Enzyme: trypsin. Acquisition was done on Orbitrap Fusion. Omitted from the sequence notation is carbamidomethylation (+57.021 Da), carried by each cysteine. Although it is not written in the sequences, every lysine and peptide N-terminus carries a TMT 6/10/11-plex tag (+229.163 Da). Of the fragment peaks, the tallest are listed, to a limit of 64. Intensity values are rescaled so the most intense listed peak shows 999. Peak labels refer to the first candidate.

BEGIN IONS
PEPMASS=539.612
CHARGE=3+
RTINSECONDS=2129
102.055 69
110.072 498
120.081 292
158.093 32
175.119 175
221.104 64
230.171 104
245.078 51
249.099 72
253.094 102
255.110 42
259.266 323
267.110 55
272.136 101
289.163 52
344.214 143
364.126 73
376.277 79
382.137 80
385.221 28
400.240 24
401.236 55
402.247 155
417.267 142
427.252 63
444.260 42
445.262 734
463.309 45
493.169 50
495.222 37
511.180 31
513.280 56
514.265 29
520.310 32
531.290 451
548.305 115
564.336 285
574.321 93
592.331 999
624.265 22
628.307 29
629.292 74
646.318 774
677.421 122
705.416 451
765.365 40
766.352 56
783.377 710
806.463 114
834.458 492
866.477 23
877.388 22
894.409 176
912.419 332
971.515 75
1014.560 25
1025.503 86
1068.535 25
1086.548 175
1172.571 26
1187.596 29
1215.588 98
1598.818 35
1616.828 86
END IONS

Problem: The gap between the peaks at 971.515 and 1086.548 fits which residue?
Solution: Between the peaks lies a gap of 115.033, matching asparagine (N) with deamidation, for which the residue mass is 115.027.

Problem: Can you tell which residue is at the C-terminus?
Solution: R, arginine.

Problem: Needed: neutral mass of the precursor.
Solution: By the relation M = (m/z − 1.00728) × 3, M is 1615.814 Da.

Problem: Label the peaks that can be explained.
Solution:
592.331 b3
646.318 y5
445.262 b2
783.377 y6
110.072 immonium H
834.458 b5
531.290 y4
705.416 b4
912.419 y7
120.081 immonium F
564.336 a3
894.409 y7-H2O
175.119 y1
1086.548 b7
402.247 y3
344.214 b1
417.267 a2
677.421 a4
806.463 a5
230.171 whole tag
253.094 int HN(deam)
272.136 y2-NH3
1215.588 b8
574.321 b3-H2O
1025.503 y8
1616.828 prec
382.137 int EHN(deam)
971.515 b6
629.292 y5-NH3
364.126 int EHN(deam)-H2O
249.099 int EH-H2O
102.055 immonium E
427.252 b2-H2O
513.280 y4-H2O
766.352 y6-NH3
267.110 int EH
289.163 y2
245.078 int N(deam)E
765.365 y6-H2O
495.222 int IEHN(deam)
158.093 y1-NH3
511.180 int EHN(deam)E
628.307 y5-H2O
1187.596 a8
514.265 y4-NH3
385.221 y3-NH3
1172.571 y9
1068.535 b7-H2O

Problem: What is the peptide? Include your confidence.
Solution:
#1 NTFIEHN(deam)EINR: very high, 99%

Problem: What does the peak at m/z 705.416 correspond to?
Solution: You are looking at b4 at m/z 705.416, which corresponds to the first 4 residues (NTFI), charge 1+.

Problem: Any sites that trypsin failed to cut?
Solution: None were missed.